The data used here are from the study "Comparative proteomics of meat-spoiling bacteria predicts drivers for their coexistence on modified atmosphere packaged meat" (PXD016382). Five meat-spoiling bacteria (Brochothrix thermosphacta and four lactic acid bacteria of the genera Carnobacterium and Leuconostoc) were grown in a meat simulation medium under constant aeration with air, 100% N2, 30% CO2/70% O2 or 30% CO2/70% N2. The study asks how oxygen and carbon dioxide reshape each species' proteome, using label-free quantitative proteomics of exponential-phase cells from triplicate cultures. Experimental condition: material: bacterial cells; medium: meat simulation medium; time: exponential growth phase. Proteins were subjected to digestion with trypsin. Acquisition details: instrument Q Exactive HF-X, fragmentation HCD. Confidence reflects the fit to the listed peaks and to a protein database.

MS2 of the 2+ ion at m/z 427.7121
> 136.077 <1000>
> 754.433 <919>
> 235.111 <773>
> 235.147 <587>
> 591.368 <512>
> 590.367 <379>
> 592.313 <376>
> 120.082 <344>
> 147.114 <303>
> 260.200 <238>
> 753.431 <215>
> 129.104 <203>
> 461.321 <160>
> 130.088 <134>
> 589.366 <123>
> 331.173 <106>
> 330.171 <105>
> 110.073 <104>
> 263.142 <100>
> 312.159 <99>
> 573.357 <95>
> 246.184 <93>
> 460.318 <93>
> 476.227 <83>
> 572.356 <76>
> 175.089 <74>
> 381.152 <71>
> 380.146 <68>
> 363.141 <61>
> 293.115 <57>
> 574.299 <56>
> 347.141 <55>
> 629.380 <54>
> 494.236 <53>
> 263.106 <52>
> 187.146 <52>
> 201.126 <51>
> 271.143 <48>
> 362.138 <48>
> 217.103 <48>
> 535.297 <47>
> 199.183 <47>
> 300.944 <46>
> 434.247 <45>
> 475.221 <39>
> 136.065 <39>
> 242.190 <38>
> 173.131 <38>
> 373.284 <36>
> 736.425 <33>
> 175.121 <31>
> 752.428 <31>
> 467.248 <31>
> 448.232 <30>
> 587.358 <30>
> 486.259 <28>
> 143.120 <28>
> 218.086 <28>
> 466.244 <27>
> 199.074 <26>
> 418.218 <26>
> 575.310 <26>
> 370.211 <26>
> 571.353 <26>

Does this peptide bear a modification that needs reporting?
The answer is no.

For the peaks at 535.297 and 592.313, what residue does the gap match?
It works out to 57.016, which fits glycine (G) (residue mass 57.021).

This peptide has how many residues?
It contains 8 residues.

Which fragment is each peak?
120.082,Imm-F
129.104,y1-H2O
130.088,y1-NH3
147.114,y1
235.111,a2
246.184,y2
263.106,b2
347.141,int(GTGM)
434.247,y4
535.297,y5
592.313,y6

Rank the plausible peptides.
DFGTGMVK
Assignment confidence: high

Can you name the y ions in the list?
y1, y2, y4, y5 and y6.